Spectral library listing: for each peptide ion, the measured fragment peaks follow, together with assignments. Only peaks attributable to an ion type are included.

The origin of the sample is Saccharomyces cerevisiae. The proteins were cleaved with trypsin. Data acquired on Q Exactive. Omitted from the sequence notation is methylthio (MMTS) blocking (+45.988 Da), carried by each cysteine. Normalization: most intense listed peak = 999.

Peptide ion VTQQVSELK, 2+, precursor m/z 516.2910
72.081 999 immonium V
86.097 124 immonium L/I
101.071 131 immonium Q
147.112 136 y1
173.128 572 a2
201.123 105 b2
260.195 173 y2
476.268 414 y4
575.336 381 y5
703.399 163 y6
814.426 156 y7-17
831.455 176 y7
932.511 123 y8
Conf.: 99%

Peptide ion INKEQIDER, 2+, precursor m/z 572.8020
84.045 137 immonium E-18
84.081 204 immonium K-17
86.096 985 immonium L/I
175.118 469 y1
304.158 999 y2
459.238 156 y7^2
660.322 279 y5
789.366 784 y6
917.458 244 y7
Conf.: 99%

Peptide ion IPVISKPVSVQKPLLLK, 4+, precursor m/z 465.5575
129.102 999 y1-18
130.086 208 y1-17
147.113 237 y1
183.148 144 a2
187.143 379 y3^2
211.144 73 b2
260.196 73 y2
292.212 154 y5^2
310.212 141 b3
373.281 57 y3
583.418 420 y5
611.397 224 y11^2
711.509 68 y6
775.506 64 y14^2
1025.665 126 y9
1221.789 150 y11
Conf.: 99%

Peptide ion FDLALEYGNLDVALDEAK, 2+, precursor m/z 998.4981
157.133 93 LA-28 internal
185.128 487 LA internal
201.123 103 y2-17
218.148 96 y2
229.117 131 DL internal
243.134 101 LE internal
263.101 387 b2
300.154 538 DLA internal
314.169 86 ALE internal
347.189 82 y3
376.186 883 b3
413.237 98 DLAL internal
447.222 453 b4
462.217 311 y4
575.299 306 y5
646.339 597 y6
745.406 337 y7
860.434 383 y8
1087.556 139 y10
1144.579 899 y11
1307.644 999 y12
1436.683 570 y13
1549.766 381 y14
Conf.: 99%